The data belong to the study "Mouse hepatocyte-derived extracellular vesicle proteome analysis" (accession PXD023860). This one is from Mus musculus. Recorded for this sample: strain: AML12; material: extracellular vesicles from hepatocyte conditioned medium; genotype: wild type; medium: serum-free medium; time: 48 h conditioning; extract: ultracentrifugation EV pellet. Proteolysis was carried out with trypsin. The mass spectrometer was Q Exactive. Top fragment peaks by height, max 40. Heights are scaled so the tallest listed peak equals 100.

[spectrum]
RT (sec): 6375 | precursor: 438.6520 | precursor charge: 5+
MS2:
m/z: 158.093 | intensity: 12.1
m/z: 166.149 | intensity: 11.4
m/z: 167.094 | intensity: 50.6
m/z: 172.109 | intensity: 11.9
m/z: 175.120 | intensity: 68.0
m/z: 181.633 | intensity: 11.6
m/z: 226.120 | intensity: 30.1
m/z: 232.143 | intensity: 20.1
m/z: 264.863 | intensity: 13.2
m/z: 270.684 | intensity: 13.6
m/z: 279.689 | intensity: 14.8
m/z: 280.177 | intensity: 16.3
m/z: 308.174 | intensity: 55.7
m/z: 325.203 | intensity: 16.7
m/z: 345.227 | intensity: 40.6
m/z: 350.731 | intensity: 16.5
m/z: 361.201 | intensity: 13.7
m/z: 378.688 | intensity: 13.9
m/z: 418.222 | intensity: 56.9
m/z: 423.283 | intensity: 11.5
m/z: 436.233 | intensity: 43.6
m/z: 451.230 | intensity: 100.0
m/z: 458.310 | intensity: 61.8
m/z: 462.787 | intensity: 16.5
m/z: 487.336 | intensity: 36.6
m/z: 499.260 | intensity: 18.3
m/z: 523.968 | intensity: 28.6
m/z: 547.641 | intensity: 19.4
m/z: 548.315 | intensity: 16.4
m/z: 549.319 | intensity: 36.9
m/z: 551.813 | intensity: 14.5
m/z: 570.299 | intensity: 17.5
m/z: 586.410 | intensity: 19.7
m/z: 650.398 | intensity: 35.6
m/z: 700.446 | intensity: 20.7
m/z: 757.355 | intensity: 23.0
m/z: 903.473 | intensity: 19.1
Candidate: (+57.02)-HLQLAIRNDEELNKLLGR (65%) / H(+57.02)LQLAIRNDEELNKLLGR (10%) / something unlisted (25%)
Same sequence; the site is what is uncertain.
Measured neutral mass: 2188.224 Da
Identified fragments for the leading candidate: y1-NH3 = 158.093, a1 = 167.094, y1 = 175.120, y2 = 232.143, a2 = 280.177, b2 = 308.174, y3 = 345.227, y6++ = 350.731, b3-H2O = 418.222, b3 = 436.233, y4 = 458.310, y8-H2O++ = 462.787, y13+++ = 523.968, y14+++ = 547.641, b4 = 549.319, y5 = 586.410, y6 = 700.446